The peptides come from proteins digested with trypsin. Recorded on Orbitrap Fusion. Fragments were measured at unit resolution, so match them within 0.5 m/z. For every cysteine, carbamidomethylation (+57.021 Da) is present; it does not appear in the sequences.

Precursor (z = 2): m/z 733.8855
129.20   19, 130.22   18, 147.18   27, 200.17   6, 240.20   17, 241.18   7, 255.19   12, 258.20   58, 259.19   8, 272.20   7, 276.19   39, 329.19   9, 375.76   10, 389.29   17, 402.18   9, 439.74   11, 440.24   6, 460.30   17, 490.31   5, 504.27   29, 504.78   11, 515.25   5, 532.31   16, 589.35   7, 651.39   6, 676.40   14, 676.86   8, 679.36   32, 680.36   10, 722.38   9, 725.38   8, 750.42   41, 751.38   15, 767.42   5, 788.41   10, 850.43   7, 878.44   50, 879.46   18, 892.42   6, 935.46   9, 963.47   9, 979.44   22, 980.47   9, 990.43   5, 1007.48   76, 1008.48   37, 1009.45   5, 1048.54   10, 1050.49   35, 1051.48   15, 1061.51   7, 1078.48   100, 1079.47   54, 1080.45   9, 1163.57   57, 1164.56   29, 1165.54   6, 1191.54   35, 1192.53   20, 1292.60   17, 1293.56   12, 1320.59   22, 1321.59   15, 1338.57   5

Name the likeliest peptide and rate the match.
DRFLFAQEAIEK
Certainty: high, 99%

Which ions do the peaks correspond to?
1078.48  b9
1007.48  b8
258.20  y2-H2O
1079.47  b9 iso1
878.44  b7
750.42  b6
276.19  y2
1008.48  b8 iso1
1191.54  b10
679.36  b5
504.27  a4
147.18  y1
1320.59  b11
1192.53  b10 iso1
129.20  y1-H2O
879.46  b7 iso1
389.29  y3
460.30  y4
532.31  b4
751.38  b6 iso1
1321.59  b11 iso1
676.40  y11(2+)
255.19  b2-NH3
439.74  b7(2+)
680.36  b5 iso1
1048.54  y9
375.76  b6(2+)
788.41  y7
402.18  b3-NH3
722.38  a6
935.46  y8
589.35  y5
850.43  a7
272.20  b2
1061.51  b9-NH3
651.39  a5
990.43  b8-NH3
515.25  b4-NH3

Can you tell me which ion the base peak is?
m/z 1078.48, ion b9, the first 9 residues (DRFLFAQEA), charge 1+.

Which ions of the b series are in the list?
b2, b4, b5, b6, b7, b8, b9, b10 and b11.

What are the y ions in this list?
y1, y2, y3, y4, y5, y7, y8, y9 and y11.

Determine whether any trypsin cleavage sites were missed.
Missed cleavage count: 1; located after R2.